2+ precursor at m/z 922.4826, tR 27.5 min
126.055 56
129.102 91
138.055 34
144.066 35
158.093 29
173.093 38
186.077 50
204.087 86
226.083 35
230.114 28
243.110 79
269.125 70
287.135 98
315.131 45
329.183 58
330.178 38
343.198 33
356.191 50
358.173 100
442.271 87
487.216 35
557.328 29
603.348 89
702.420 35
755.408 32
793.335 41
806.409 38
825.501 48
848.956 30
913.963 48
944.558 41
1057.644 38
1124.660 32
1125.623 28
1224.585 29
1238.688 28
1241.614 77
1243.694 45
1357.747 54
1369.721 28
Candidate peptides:
* ATNAENGELNKVKNQLT	99%
Modifications: none
Formula: C76H130N24O29
Theoretical neutral mass: 1842.9436 Da
Cleavages seen: 11 of 16
Protein match: Aconitate hydratase, mitochondrial (LOC103510188, A0A3Q0IZI1)
Protein positions: 627-643
Matched peaks: 173.093 b2 | 243.110 internal NQ | 269.125 b3-H2O | 287.135 b3 | 315.131 internal NAE | 330.178 a4 | 343.198 y3-H2O | 356.191 internal NQL | 358.173 b4 | 487.216 b5 | 603.348 y5 | 702.420 y6 | 806.409 b15^2+ | 913.963 parent-NH3^2+ | 944.558 y8 | 1057.644 y9 | 1224.585 b12-NH3 | 1241.614 b12 | 1243.694 y11 | 1357.747 y12 | 1369.721 b13

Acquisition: Derived from Diaphorina citri. These peptides were analyzed without prior protease digestion. Run on Orbitrap Fusion Lumos.